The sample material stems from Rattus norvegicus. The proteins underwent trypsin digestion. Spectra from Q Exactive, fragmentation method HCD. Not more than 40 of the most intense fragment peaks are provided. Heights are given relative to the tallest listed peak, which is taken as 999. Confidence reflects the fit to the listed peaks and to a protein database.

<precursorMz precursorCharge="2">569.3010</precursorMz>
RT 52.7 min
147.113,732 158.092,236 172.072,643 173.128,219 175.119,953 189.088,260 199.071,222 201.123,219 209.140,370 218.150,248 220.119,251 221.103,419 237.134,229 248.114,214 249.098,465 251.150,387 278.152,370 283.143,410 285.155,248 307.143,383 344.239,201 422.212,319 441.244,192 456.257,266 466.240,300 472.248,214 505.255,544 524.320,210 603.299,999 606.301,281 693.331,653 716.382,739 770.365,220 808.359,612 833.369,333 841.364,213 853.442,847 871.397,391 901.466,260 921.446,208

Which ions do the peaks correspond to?
175.12  y1 +R
466.24  y3 +YQ
603.30  y4 +H
716.38  y5 +L
853.44  y6 +H
172.07  b2 +NG
285.16  b3 +I
422.21  b4 +H
158.09  y1-NH3

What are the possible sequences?
NGIHLHYQR
Confidence: 99%
Also possible: n/a